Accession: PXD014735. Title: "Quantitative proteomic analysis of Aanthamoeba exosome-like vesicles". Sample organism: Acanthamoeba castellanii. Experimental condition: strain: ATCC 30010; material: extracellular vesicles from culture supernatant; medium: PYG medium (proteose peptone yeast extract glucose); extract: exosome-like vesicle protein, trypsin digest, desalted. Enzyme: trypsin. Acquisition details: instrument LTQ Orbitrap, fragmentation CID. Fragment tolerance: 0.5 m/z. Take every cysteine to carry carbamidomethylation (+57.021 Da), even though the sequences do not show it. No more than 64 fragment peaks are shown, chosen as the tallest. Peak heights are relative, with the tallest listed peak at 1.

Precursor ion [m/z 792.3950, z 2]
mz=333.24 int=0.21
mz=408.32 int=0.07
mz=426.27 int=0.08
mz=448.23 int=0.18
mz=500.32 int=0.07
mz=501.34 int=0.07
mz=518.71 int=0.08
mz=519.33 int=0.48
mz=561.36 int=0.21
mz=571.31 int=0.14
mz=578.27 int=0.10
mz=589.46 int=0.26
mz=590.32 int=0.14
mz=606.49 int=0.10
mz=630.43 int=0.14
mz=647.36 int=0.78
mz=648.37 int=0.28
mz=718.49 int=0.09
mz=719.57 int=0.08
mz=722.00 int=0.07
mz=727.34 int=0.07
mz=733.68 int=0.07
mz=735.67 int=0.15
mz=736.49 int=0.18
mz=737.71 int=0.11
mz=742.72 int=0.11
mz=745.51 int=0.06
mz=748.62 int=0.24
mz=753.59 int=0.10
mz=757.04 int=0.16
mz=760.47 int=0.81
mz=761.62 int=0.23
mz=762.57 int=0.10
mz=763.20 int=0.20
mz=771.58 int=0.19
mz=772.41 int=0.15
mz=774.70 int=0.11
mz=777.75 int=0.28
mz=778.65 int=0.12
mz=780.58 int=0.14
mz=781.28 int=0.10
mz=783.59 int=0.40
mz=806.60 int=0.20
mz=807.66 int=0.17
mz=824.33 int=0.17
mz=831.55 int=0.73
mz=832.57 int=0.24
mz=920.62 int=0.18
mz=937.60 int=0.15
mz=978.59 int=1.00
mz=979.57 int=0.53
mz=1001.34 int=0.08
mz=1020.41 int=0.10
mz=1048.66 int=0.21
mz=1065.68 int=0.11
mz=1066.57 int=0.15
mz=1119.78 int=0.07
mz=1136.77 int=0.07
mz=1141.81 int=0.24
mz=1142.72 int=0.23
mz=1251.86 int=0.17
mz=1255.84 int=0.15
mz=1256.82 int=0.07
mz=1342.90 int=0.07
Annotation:
978.59,y(9)
760.47,y(7)
647.36,y(6)
831.55,y(8)
979.57,y(9) isotope
519.33,y(5)
783.59,parent-H2O++
648.37,y(6) isotope
589.46,b(6)-NH3
832.57,y(8) isotope
761.62,y(7) isotope
1048.66,b(10)-NH3
333.24,y(3)
448.23,y(4)
920.62,b(9)-NH3
824.33,b(8)
937.60,b(9)
630.43,y(6)-NH3
571.31,y(10)++
1065.68,b(10)
606.49,b(6)
578.27,a(6)
426.27,b(5)-NH3
1136.77,b(11)
501.34,y(5)-H2O
1342.90,y(12)
Rank 1: LGASNYFALQADTGR (prob. 99%)
Mods: none
Elemental formula: C69H106N20O23
Calculated monoisotopic mass: 1582.7740 Da
Precursor mass error: +0.9 ppm
Share of listed intensity explained: 60%
Cleavages seen: 9 of 14
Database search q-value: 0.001
Precursor neutral mass: 1582.775 Da
Specificity: one end was not made by the enzyme